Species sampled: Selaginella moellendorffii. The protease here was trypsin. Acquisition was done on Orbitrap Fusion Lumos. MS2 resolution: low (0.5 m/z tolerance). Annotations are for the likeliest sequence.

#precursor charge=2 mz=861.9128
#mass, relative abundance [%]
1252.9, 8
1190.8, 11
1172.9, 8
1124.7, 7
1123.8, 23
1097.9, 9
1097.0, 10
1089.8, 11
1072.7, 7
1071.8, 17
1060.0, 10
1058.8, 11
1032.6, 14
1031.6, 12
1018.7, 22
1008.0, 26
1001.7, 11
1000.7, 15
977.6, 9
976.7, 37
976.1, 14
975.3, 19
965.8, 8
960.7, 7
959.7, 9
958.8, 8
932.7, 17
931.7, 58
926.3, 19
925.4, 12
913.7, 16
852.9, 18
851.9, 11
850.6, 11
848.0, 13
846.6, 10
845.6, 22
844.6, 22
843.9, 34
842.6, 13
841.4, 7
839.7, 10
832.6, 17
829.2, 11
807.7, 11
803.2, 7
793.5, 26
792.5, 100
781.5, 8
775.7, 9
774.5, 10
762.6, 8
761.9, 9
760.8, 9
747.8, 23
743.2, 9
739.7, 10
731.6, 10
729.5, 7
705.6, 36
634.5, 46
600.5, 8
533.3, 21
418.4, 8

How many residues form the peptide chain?
15 amino acid residues.

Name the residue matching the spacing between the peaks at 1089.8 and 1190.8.
The two peaks differ by 101.0; this matches threonine (T), residue mass 101.0.

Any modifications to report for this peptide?
No, there is none to report.

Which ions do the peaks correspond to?
  418.4 y3
  533.3 y4
  634.5 y5
  705.6 y6
  792.5 y7
  976.7 y9
  1123.8 y10
  1252.9 y11
  600.5 b5
  931.7 b8
  1018.7 b9
  1089.8 b10
  1190.8 b11
  845.6 y8-H2O
  958.8 y9-H2O
  959.7 y9-NH3
  729.5 b6-H2O
  842.6 b7-H2O
  913.7 b8-H2O
  1000.7 b9-H2O
  1071.8 b10-H2O
  1172.9 b11-H2O
  793.5 y7 iso1
  846.6 y8-H2O iso1
  932.7 b8 iso1
  977.6 y9 iso1
  1001.7 b9-H2O iso1
  1072.7 b10-H2O iso1
  1124.7 y10 iso1

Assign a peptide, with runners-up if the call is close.
EVLEEFLASATDQDR [secure, 99%]

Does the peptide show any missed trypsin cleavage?
The peptide contains none.

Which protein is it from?
Uncharacterized protein (SELMODRAFT_183371, D8SWL6), residues 853 to 867 (not unique: other genes encoding it, 2).